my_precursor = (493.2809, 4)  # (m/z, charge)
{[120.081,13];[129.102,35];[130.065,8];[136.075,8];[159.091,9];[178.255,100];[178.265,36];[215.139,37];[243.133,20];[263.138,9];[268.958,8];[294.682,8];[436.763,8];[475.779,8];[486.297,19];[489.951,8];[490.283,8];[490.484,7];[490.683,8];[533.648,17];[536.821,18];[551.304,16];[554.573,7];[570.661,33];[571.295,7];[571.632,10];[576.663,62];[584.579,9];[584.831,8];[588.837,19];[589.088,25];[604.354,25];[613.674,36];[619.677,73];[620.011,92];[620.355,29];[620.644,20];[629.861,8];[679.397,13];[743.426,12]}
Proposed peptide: LEEIQKKLEAAEERRK (90%)
PTMs: none | Calculated mass: 1969.0956 Da | Intensity explained: 44% | Bond coverage: 7 of 15 | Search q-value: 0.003 | Observed mass: 1969.094 Da
Peak labels: y1-H2O+ (129.102), a2+ (215.139), b2+ (243.133), y4++ (294.682), y13+++ (533.648), y9++ (551.304), int. EERR (571.295), y14+++ (576.663), y15+++ (619.677), y15+++ isotope (620.011), y11++ (679.397), y12++ (743.426)

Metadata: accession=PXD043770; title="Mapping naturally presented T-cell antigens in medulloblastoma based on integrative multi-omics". The sample was taken from Homo sapiens. Conditions of this sample: material: brain tumor tissue; clinical group: medulloblastoma; extract: HLA class II immunoprecipitation (Tü39 and L243). Enzyme: none (no digestion step). How were the spectra acquired? On Orbitrap Fusion Lumos, using HCD.